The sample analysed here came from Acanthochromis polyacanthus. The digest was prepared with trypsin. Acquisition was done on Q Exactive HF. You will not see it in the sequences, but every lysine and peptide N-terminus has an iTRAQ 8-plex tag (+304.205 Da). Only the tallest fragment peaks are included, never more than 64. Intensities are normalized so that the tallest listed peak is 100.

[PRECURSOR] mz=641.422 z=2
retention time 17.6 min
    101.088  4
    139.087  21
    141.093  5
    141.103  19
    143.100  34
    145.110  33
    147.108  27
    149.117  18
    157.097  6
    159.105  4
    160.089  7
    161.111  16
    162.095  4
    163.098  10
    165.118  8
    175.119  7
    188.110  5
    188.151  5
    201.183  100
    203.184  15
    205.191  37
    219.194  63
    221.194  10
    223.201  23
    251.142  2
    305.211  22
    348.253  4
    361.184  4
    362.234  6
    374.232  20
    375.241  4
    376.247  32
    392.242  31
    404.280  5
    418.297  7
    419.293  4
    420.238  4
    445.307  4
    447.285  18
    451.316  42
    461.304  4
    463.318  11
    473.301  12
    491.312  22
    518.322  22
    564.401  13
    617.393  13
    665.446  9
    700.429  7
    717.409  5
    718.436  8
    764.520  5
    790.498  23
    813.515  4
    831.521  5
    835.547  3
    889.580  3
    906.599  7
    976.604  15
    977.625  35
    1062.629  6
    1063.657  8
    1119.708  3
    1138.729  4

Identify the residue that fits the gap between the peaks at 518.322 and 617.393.
Subtraction gives 99.071, which matches the residue mass of valine (V) (99.068).

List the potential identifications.
AAAVTLK
Conf.: 0.99

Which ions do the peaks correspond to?
mz,ion
451.316,y1
376.247,b1
518.322,b3
305.211,intact tag
447.285,b2
564.401,y2
617.393,b4
665.446,y3
718.436,b5
906.599,y6
700.429,b5-H2O
764.520,y4
831.521,b6
419.293,a2
348.253,a1
813.515,b6-H2O
835.547,y5